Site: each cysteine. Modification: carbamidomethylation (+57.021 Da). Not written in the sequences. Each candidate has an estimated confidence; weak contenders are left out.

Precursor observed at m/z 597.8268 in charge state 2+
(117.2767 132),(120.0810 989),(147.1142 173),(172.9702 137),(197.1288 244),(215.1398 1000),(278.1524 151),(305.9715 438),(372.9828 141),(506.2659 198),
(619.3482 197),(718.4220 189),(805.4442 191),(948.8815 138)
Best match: EIFSVLDLMK
Probability correct: 99%
Modified residues: none
Error: +2.0 ppm
Intensity explained: 72%
Cleavages seen: 6 of 9
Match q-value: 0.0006
Organism: Homo sapiens
Ions assigned:
mz,ion
215.1398,a2
120.0810,imm F
506.2659,y4
619.3482,y5
805.4442,y7
718.4220,y6
147.1142,y1
278.1524,y2

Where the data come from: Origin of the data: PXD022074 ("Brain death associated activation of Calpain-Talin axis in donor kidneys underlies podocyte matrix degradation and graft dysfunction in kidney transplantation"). Taxon: Homo sapiens. Sample details: run type: fraction series; material: kidney cortex biopsy, pooled; fraction: gel slice 12. The proteins underwent trypsin digestion. Mass spectrometer: Q Exactive HF.